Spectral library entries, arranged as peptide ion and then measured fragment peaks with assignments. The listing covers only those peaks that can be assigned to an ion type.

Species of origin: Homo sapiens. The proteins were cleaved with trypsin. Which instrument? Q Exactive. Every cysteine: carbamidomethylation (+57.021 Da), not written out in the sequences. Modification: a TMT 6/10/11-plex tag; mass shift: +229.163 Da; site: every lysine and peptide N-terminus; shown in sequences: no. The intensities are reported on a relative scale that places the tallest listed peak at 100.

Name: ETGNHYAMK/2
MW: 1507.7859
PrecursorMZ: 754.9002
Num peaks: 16
230.170 100 whole tag
331.219 10 a1
359.212 42 b1
376.276 37 y1
460.262 9 b2
507.316 23 y2
578.356 40 y3
631.323 24 b4
740.388 9 a5
741.415 42 y4
746.390 12 precursor-NH3 2+
768.388 41 b5
903.451 11 a6
931.445 12 b6
1002.493 12 b7
1150.597 10 y8
Estimated confidence: secure

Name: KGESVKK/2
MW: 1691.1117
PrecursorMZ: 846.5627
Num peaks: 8
230.170 100 whole tag
376.277 12 y1
559.433 11 a1
587.427 16 b1
644.446 6 b2
733.533 9 y2
773.488 14 b3
860.524 10 b4
Estimated confidence: secure

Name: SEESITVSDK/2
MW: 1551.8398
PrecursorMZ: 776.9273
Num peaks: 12
230.170 100 whole tag
317.202 13 b1
376.276 67 y1
418.250 14 a2
446.245 25 b2
575.289 34 b3
578.333 19 y3
662.320 42 b4
858.446 12 b6-H2O
876.451 22 b6
975.522 19 b7
1177.583 20 b9
Estimated confidence: secure